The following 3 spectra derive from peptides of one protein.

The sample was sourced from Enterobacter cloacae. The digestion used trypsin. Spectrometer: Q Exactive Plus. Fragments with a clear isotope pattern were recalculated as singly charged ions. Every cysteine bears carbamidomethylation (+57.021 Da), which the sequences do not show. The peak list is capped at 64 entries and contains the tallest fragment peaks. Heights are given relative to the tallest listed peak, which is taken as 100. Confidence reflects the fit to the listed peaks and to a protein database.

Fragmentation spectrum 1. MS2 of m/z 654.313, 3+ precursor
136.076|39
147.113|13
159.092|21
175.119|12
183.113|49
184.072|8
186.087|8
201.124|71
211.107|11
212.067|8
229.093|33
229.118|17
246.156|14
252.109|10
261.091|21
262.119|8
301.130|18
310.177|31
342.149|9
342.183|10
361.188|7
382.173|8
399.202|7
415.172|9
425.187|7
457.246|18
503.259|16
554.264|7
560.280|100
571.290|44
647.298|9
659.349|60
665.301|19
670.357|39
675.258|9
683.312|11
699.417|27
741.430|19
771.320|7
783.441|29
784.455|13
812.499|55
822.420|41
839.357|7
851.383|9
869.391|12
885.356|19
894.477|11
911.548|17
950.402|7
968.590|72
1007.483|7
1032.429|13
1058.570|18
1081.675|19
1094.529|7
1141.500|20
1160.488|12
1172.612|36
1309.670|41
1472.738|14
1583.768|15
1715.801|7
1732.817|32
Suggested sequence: EVMEYHNFQLVNFYK (confident, 99%)
Peaks accounted for:
136.076|39 "immonium Y"
147.113|13 "y1"
159.092|21 "unassigned"
175.119|12 "unassigned"
183.113|49 "unassigned"
184.072|8 "unassigned"
186.087|8 "unassigned"
201.124|71 "a2"
211.107|11 "b2-H2O"
212.067|8 "unassigned"
229.093|33 "unassigned"
229.118|17 "b2"
246.156|14 "unassigned"
252.109|10 "int(HN)"
261.091|21 "int(ME)"
262.119|8 "int(NF)"
301.130|18 "int(YH)"
310.177|31 "y2"
342.149|9 "b3-H2O"
342.183|10 "unassigned"
361.188|7 "int(VNF)"
382.173|8 "unassigned"
399.202|7 "unassigned"
415.172|9 "int(YHN)"
425.187|7 "unassigned"
457.246|18 "y3"
503.259|16 "int(NFQL)"
554.264|7 "y4-NH3"
560.280|100 "unassigned"
571.290|44 "y4"
647.298|9 "unassigned"
659.349|60 "unassigned"
665.301|19 "unassigned"
670.357|39 "y5"
675.258|9 "unassigned"
683.312|11 "unassigned"
699.417|27 "unassigned"
741.430|19 "unassigned"
771.320|7 "b6-H2O"
783.441|29 "y6"
784.455|13 "unassigned"
812.499|55 "unassigned"
822.420|41 "unassigned"
839.357|7 "unassigned"
851.383|9 "unassigned"
869.391|12 "unassigned"
885.356|19 "b7-H2O"
894.477|11 "y7-NH3"
911.548|17 "unassigned"
950.402|7 "unassigned"
968.590|72 "unassigned"
1007.483|7 "unassigned"
1032.429|13 "b8-H2O"
1058.570|18 "y8"
1081.675|19 "unassigned"
1094.529|7 "unassigned"
1141.500|20 "unassigned"
1160.488|12 "b9-H2O"
1172.612|36 "y9"
1309.670|41 "y10"
1472.738|14 "y11"
1583.768|15 "y12-H2O"
1715.801|7 "y13-NH3"
1732.817|32 "y13"

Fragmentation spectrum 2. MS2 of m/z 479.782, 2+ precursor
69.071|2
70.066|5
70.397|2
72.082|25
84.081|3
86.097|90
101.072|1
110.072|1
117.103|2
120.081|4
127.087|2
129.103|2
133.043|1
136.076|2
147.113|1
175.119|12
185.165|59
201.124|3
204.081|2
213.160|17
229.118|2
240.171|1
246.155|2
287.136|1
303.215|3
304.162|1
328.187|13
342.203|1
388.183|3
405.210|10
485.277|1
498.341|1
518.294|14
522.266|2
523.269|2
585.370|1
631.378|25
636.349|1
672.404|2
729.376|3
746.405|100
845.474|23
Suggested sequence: IVDLLTER (confident, 99%)
Peaks accounted for:
69.071|2 "unassigned"
70.066|5 "unassigned"
70.397|2 "unassigned"
72.082|25 "immonium V"
84.081|3 "unassigned"
86.097|90 "immonium L/I"
101.072|1 "unassigned"
110.072|1 "unassigned"
117.103|2 "unassigned"
120.081|4 "unassigned"
127.087|2 "unassigned"
129.103|2 "unassigned"
133.043|1 "unassigned"
136.076|2 "unassigned"
147.113|1 "unassigned"
175.119|12 "y1"
185.165|59 "a2"
201.124|3 "int(DL-CO)"
204.081|2 "unassigned"
213.160|17 "b2"
229.118|2 "int(DL)"
240.171|1 "unassigned"
246.155|2 "unassigned"
287.136|1 "y2-NH3"
303.215|3 "unassigned"
304.162|1 "y2"
328.187|13 "b3"
342.203|1 "int(DLL)"
388.183|3 "y3-NH3"
405.210|10 "y3"
485.277|1 "unassigned"
498.341|1 "unassigned"
518.294|14 "y4"
522.266|2 "unassigned"
523.269|2 "unassigned"
585.370|1 "unassigned"
631.378|25 "y5"
636.349|1 "unassigned"
672.404|2 "unassigned"
729.376|3 "y6-NH3"
746.405|100 "y6"
845.474|23 "y7"

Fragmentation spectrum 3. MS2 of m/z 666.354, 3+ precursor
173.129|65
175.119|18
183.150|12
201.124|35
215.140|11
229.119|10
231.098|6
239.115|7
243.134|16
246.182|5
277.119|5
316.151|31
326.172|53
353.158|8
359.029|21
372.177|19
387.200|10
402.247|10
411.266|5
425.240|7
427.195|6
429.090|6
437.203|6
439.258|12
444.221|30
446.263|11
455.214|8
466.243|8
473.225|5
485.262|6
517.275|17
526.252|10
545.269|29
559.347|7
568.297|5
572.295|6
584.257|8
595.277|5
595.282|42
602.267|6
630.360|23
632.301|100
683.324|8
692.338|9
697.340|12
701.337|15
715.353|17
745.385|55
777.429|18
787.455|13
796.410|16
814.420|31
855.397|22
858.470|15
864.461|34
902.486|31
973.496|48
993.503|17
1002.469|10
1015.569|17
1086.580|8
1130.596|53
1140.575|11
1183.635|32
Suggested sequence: IEELTEVPIDIISTGPDR (confident, 99%)
Peaks accounted for:
173.129|65 "int(IS-CO)"
175.119|18 "y1"
183.150|12 "unassigned"
201.124|35 "int(IS)"
215.140|11 "a2"
229.119|10 "int(EV)"
231.098|6 "int(TE)"
239.115|7 "unassigned"
243.134|16 "b2"
246.182|5 "unassigned"
277.119|5 "unassigned"
316.151|31 "unassigned"
326.172|53 "int(EVP)"
353.158|8 "unassigned"
359.029|21 "unassigned"
372.177|19 "b3"
387.200|10 "y3"
402.247|10 "unassigned"
411.266|5 "unassigned"
425.240|7 "int(VPID)"
427.195|6 "y4-NH3"
429.090|6 "unassigned"
437.203|6 "unassigned"
439.258|12 "int(EVPI)"
444.221|30 "y4"
446.263|11 "unassigned"
455.214|8 "unassigned"
466.243|8 "unassigned"
473.225|5 "int(EELT)"
485.262|6 "b4"
517.275|17 "unassigned"
526.252|10 "unassigned"
545.269|29 "y5"
559.347|7 "unassigned"
568.297|5 "b5-H2O"
572.295|6 "unassigned"
584.257|8 "unassigned"
595.277|5 "unassigned"
595.282|42 "unassigned"
602.267|6 "unassigned"
630.360|23 "unassigned"
632.301|100 "y6"
683.324|8 "unassigned"
692.338|9 "unassigned"
697.340|12 "b6-H2O"
701.337|15 "unassigned"
715.353|17 "b6"
745.385|55 "y7"
777.429|18 "unassigned"
787.455|13 "unassigned"
796.410|16 "b7-H2O"
814.420|31 "b7"
855.397|22 "unassigned"
858.470|15 "y8"
864.461|34 "unassigned"
902.486|31 "unassigned"
973.496|48 "y9"
993.503|17 "unassigned"
1002.469|10 "unassigned"
1015.569|17 "unassigned"
1086.580|8 "y10"
1130.596|53 "unassigned"
1140.575|11 "unassigned"
1183.635|32 "y11"

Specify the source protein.
Adenylosuccinate synthetase (purA, A0A144JD77).

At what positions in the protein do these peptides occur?
IVDLLTER (34-41), EVMEYHNFQLVNFYK (178-192), IEELTEVPIDIISTGPDR (417-434).

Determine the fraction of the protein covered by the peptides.
9%, that is 41 of 446 residues.